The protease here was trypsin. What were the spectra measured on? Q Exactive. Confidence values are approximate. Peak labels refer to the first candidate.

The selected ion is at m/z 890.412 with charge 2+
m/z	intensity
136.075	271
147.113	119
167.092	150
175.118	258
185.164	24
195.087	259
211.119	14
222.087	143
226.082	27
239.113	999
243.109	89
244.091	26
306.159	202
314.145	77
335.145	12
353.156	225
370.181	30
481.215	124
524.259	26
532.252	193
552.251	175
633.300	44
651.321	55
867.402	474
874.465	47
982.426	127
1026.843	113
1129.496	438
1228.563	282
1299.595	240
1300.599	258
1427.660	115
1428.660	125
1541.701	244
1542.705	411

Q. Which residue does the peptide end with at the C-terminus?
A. R, arginine.

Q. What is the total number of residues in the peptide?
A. Number of residues: 15.

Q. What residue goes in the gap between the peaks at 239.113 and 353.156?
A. Gap 114.043: asparagine (N), residue mass 114.043.

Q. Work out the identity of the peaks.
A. 175.118 y1, 306.159 y2, 532.252 y4, 633.300 y5, 867.402 y7, 982.426 y8, 1129.496 y9, 1228.563 y10, 1299.595 y11, 1427.660 y12, 1541.701 y13, 239.113 b2, 353.156 b3, 481.215 b4, 552.251 b5, 651.321 b6, 335.145 b3-H2O, 211.119 a2, 524.259 a5, 243.109 int. NQ, 314.145 int. NQA, 136.075 imm. Y, 1300.599 y11 iso1, 1428.660 y12 iso1, 1542.705 y13 iso1

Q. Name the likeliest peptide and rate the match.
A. THNQAVFDAYTPEMR
ID confidence: 99%

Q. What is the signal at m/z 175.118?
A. You are looking at y1 at m/z 175.118, which corresponds to the last residue (R), charge 1+.